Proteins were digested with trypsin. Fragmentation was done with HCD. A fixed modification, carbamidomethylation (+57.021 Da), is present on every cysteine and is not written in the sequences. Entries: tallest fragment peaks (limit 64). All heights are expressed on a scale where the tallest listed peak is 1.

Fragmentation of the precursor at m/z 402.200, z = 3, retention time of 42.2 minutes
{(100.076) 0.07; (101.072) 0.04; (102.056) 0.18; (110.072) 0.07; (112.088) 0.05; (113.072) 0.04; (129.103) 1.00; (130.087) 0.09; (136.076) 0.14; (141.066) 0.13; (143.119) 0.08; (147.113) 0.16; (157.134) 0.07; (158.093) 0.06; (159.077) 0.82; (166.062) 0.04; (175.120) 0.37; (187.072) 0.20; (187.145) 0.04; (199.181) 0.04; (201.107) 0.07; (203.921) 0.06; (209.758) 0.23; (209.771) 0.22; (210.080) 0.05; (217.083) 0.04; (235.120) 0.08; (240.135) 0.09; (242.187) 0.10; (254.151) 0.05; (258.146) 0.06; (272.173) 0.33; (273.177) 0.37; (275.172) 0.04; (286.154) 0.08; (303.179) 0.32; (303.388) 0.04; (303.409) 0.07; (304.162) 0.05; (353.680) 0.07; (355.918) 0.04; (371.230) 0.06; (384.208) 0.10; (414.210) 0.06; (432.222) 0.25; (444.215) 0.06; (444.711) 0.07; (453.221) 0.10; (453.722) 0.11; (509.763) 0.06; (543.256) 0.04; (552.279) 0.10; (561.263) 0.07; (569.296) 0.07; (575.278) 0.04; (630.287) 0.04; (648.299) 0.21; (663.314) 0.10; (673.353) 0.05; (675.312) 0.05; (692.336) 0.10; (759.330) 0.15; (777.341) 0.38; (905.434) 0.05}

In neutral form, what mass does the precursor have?
1203.578 Da, i.e. (m/z − 1.00728) × 3.

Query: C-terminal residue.
Arginine (R)

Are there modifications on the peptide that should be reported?
No reportable modification.

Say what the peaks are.
immonium Q at 101.07 | immonium E at 102.06 | immonium R-NH3 at 112.09 | y1-NH3 at 158.09 | a2 at 159.08 | y1 at 175.12 | b2 at 187.07 | y2-NH3 at 286.15 | y2 at 303.18 | internal IKE at 371.23 | y3-H2O at 414.21 | y3 at 432.22 | y7-H2O²⁺ at 444.22 | y7-NH3²⁺ at 444.71 | y7²⁺ at 453.22 | y7²⁺ M+1 at 453.72 | y8²⁺ at 509.76 | y4-H2O at 543.26 | y4 at 561.26 | y5-H2O at 630.29 | y5 at 648.30 | y6-H2O at 759.33 | y6 at 777.34 | y7 at 905.43

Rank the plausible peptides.
DAIKESEEQR, probability 0.99

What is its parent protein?
GH15104p1 (Dmel\CG42307, B7Z0C9), residues 84 to 93.

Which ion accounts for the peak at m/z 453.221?
The ion y7²⁺ accounts for m/z 453.221: the last 7 residues (KESEEQR), charge 2+.